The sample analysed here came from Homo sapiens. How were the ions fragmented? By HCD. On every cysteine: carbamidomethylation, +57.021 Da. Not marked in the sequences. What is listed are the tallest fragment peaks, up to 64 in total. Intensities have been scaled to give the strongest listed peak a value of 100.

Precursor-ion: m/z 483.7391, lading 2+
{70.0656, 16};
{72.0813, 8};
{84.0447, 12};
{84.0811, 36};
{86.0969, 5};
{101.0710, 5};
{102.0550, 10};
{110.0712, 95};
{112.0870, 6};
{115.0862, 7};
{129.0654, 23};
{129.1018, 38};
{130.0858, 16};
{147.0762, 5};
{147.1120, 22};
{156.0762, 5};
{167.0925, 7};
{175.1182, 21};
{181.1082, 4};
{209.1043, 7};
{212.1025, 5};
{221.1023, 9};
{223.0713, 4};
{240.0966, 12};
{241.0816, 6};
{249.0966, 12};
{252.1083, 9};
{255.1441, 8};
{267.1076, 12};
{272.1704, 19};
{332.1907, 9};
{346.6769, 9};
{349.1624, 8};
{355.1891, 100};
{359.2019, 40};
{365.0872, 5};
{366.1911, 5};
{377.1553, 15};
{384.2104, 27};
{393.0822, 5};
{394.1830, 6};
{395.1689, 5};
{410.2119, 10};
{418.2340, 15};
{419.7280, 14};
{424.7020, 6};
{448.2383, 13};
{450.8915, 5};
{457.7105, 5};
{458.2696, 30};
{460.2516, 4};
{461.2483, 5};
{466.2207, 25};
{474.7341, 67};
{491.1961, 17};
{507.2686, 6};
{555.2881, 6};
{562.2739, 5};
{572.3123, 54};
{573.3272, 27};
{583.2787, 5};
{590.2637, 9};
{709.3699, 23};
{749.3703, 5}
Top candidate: EQHNVSPR
Conf.: confident, 99%
Lower-ranked matches: none in contention
Modified residues: none
Molecular formula: C39H63N15O14
Matched intensity: 59%
Bonds covered: 6 of 7
Protein: Sulfate transporter (SLC26A2, P50443)
Location: 7-14
Taxon: Homo sapiens
Fragment assignments:
  70.0656 immonium P
  72.0813 immonium V
  84.0447 immonium E-H2O
  101.0710 immonium Q
  102.0550 a1
  110.0712 immonium H
  112.0870 immonium R-NH3
  175.1182 y1
  240.0966 b2-H2O
  241.0816 b2-NH3
  252.1083 internal-HN
  255.1441 y2-NH3
  272.1704 y2
  346.6769 y6-NH3++
  355.1891 y6++
  359.2019 y3
  377.1553 b3-H2O
  395.1689 b3
  410.2119 y7-H2O++
  458.2696 y4
  474.7341 prec-H2O++
  491.1961 b4-H2O
  555.2881 y5-NH3
  572.3123 y5
  590.2637 b5-H2O
  709.3699 y6